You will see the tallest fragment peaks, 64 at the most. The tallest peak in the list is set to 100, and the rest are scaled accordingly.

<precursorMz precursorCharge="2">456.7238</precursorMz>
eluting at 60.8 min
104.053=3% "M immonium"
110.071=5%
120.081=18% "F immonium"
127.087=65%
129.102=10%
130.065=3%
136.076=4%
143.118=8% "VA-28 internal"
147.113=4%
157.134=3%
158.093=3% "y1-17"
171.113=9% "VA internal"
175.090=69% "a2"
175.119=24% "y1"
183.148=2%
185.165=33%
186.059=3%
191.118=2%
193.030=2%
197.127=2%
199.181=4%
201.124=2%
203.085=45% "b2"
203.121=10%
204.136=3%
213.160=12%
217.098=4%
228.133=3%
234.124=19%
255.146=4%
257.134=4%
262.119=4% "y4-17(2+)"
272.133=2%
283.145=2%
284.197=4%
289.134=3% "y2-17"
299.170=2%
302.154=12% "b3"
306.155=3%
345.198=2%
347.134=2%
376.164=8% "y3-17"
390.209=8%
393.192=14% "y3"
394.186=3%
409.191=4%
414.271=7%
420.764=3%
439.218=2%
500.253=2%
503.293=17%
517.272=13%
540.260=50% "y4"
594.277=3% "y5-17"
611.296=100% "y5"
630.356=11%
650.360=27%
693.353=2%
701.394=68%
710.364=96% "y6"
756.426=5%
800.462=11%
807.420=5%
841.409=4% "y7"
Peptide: AMVAFSMR
Certainty: 0.99
Molecular formula: C39H65N11O10S2
Calculated monoisotopic mass: 911.4357 Da
Precursor error: -2.9 ppm
Bonds covered: 6 of 7
Precursor neutral mass: 911.433 Da
Order taken from the database: S6-M7

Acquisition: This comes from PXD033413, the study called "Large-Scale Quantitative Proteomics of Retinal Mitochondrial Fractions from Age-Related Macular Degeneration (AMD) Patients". Sample from Homo sapiens. Sample details: material: retinal pigment epithelium, organelle-enriched fraction; clinical group: no AMD (Minnesota Grading System stage 1). Digested with trypsin. What were the spectra measured on? Orbitrap Fusion Lumos.